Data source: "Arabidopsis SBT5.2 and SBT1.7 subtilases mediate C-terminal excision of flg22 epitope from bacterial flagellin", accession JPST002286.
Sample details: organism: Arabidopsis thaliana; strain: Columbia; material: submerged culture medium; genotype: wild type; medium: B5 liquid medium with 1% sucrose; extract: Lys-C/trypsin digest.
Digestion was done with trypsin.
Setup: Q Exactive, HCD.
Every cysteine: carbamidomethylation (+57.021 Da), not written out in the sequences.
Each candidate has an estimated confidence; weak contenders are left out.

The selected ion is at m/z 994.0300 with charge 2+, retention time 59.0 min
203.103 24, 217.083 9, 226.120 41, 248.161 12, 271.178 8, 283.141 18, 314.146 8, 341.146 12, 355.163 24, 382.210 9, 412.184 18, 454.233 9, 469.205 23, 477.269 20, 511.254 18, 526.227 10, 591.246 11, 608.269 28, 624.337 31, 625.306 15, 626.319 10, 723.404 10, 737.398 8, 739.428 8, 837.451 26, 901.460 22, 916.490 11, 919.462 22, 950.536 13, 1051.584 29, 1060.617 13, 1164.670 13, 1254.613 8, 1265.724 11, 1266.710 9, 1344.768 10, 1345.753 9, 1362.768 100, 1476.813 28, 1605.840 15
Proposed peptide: VGPQENPTLTINVFGTATK (0.99)
Modified residues: none
Calculated mass: 1986.0422 Da
Intensity explained: 75%
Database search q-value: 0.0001
Protein match: MD-2-related lipid recognition domain-containing protein (MRO11.13, Q9FF97)
Position in protein: 49-67
Residues the ladder does not order: V1-Q4, G15-A17, T18-K19
Assigned peaks: internal PQ (226.120); y2 (248.161); internal GPQ (283.141); internal ENP (341.146); internal PQE (355.163); b4 (382.210); internal GPQE (412.184); internal PQEN (469.205); y5 (477.269); b5 (511.254); b6-NH3 (608.269); y6 (624.337); y7 (723.404); y8 (837.451); b9-NH3 (919.462); y9 (950.536); y10 (1051.584); y11 (1164.670); y12 (1265.724); y13-H2O (1344.768); y13-NH3 (1345.753); y13 (1362.768); y14 (1476.813); y15 (1605.840)